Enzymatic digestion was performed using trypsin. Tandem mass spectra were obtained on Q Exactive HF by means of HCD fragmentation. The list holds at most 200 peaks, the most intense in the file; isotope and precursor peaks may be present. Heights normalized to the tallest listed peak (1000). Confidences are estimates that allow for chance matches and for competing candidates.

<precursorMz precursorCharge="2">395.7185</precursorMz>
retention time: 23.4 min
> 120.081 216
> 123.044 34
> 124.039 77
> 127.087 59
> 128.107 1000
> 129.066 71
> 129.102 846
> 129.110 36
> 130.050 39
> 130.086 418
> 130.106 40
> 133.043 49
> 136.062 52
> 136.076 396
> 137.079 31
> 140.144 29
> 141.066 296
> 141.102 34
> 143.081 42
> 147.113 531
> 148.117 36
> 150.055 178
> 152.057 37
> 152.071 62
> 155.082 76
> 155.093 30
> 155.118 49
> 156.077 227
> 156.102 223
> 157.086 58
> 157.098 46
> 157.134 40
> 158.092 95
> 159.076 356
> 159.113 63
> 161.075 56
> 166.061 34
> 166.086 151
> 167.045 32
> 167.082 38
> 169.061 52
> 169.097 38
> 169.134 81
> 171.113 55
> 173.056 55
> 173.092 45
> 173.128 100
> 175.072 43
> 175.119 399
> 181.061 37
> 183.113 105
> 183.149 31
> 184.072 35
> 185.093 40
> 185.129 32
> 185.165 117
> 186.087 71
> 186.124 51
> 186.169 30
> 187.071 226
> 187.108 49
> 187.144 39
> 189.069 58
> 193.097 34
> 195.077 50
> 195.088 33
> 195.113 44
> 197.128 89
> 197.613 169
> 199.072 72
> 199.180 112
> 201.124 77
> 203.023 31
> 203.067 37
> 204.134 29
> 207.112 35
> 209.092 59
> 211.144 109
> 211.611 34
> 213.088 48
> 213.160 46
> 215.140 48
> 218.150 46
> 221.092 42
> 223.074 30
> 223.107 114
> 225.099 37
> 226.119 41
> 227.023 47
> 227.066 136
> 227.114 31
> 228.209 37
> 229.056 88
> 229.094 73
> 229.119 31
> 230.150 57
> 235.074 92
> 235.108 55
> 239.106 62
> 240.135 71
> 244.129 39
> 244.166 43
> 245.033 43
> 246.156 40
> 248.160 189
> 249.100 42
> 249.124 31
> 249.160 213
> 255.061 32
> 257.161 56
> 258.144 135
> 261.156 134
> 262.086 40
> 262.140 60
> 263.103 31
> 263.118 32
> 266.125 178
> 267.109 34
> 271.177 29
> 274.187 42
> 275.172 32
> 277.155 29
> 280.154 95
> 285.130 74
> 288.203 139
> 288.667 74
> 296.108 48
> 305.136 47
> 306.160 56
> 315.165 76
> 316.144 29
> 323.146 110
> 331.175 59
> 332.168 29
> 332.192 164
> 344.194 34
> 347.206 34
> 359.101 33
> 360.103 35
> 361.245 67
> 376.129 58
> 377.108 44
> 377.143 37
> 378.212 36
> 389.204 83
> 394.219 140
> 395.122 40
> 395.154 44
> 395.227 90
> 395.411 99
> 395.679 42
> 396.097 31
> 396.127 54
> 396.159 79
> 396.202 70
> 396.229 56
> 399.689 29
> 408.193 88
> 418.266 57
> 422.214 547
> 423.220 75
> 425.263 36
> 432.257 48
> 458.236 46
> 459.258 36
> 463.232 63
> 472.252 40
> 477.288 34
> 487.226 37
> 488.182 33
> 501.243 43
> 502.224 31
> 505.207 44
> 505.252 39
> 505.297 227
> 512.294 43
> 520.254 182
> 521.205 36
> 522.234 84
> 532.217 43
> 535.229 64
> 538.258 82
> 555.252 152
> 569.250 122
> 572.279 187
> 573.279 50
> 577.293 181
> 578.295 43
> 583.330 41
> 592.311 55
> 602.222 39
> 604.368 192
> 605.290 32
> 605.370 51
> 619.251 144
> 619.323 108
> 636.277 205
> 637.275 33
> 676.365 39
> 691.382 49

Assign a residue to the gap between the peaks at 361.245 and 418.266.
A residue mass of 57.021, that of glycine (G), matches the observed gap of 57.021.

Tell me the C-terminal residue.
Lysine (K).

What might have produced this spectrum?
GEVSGLTK, probability 99%

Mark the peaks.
{"147.113": "y_1", "248.160": "y_2", "361.245": "y_3", "418.266": "y_4", "505.297": "y_5", "604.368": "y_6", "187.071": "b_2", "129.102": "y_1-H2O", "130.086": "y_1-NH3", "230.150": "y_2-H2O", "201.124": "y_4-NH3++", "169.061": "b_2-H2O", "159.076": "a_2", "258.144": "a_3", "148.117": "y_1 isotope", "605.370": "y_6 isotope"}

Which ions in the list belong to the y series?
y1, y2, y3, y4, y5 and y6.

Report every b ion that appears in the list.
b2.

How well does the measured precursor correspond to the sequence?
Calculated m/z: 395.7189; error: -1.0 ppm.

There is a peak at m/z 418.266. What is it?
m/z 418.266 is due to y_4, that is, the last 4 residues (GLTK), charge 1+.